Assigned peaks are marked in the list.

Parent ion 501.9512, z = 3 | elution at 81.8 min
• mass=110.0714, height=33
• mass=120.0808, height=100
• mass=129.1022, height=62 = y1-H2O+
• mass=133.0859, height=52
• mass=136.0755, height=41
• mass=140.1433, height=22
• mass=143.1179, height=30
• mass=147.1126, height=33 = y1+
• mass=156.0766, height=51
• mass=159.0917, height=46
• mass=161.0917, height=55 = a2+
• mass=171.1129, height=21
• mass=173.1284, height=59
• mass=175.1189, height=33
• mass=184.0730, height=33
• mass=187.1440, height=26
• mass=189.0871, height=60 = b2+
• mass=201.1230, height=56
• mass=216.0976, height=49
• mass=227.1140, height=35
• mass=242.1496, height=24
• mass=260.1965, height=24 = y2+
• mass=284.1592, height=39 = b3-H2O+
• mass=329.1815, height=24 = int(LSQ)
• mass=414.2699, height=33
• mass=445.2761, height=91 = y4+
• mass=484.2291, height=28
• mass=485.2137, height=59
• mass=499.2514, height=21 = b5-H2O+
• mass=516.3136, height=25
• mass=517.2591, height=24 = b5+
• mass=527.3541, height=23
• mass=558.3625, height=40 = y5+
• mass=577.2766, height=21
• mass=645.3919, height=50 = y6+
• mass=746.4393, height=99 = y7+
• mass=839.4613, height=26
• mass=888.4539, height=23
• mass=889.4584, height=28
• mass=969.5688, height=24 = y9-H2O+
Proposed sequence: TSLSQLQTSIGQIK [confident, 99%]
Theoretical neutral mass: 1502.8304 Da
Mass error: +0.9 ppm
Intensity explained: 40%
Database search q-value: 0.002
Protein match: SNARE protein Syntaxin 1 and related proteins (A0A0F7SM34)
Organism: Phaffia rhodozyma
Neutral mass: 1502.832 Da

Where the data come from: Biological source: Phaffia rhodozyma. Recorded for this sample: strain: CBS 6938; material: cells; time: 12 h culture; extract: K-ε-GG ubiquitin remnant peptide enrichment. Protein digestion was performed with trypsin. Mass spectrometer: Q Exactive HF-X. Fragmentation method: HCD.